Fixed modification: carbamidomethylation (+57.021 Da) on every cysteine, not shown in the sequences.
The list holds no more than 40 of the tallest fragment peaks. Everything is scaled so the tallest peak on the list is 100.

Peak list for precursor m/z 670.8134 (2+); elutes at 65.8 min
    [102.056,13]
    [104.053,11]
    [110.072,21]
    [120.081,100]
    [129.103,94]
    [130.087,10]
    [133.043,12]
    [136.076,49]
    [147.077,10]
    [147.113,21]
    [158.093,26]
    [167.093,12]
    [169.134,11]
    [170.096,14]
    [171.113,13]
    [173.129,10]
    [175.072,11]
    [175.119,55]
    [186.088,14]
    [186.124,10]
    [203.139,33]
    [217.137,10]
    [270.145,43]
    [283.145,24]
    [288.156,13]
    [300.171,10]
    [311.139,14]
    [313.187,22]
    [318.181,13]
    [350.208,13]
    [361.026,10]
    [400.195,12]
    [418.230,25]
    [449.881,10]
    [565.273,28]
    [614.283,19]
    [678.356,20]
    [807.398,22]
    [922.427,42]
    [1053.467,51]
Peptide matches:
#1 SSIMDELFQDR	99%
Molecular formula: C56H89N15O21S | Theoretical neutral mass: 1339.6078 Da | Mass error: +3.3 ppm | Bond coverage: 7 of 10 | Protein match: Clusterin (CLU, Q29482) | Location: 183-193 | Termini: one end was not made by the enzyme | Order not shown by the fragments: F8-D10
Ion assignments:
175.12	y1
565.27	y4
678.36	y5
807.40	y6
922.43	y7
1053.47	y8
175.07	b2
288.16	b3
158.09	y1-NH3
400.20	y3-H2O
270.15	b3-H2O
147.08	a2
102.06	imm(E)
104.05	imm(M)
120.08	imm(F)

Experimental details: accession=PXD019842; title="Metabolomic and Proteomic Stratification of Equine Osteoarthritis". Derived from Equus caballus. Sample details: material: synovial fluid; extract: ProteoMiner depleted. Enzyme: trypsin. Spectra were acquired on Q Exactive.